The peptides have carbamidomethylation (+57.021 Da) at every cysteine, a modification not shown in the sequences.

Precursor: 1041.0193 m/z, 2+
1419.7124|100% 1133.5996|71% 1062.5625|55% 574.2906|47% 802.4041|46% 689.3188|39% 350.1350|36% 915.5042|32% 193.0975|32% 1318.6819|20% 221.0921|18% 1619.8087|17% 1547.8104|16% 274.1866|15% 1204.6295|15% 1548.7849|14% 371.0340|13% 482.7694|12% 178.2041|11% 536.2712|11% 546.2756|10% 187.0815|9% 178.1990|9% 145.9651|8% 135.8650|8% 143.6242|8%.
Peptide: GYELAQTNAAFLLDNGEVR, probability 99%
PTMs: none; Chemical formula: C91H141N25O31; Calculated monoisotopic mass: 2080.0225 Da; Mass error: +0.7 ppm; Share of listed intensity explained: 81%; Organism: Trichoplusia ni; Observed mass: 2080.024 Da
Marked peaks:
1419.7124|100% [y13] 1133.5996|71% [y10] 1062.5625|55% [y9] 574.2906|47% [y5] 802.4041|46% [y7] 689.3188|39% [y6] 350.1350|36% [b3] 915.5042|32% [y8] 193.0975|32% [a2] 1318.6819|20% [y12] 221.0921|18% [b2] 1619.8087|17% [?] 1547.8104|16% [y14] 274.1866|15% [y2] 1204.6295|15% [y11] 1548.7849|14% [?] 371.0340|13% [?] 482.7694|12% [?] 178.2041|11% [?] 536.2712|11% [?] 546.2756|10% [?] 187.0815|9% [?] 178.1990|9% [?] 145.9651|8% [?] 135.8650|8% [?] 143.6242|8% [?].

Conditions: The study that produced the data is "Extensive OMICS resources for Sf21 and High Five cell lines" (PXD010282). Species listed for the study: Spodoptera frugiperda and Trichoplusia ni. The proteins underwent trypsin digestion. The software merged each recognised isotope cluster into one peak at charge 1.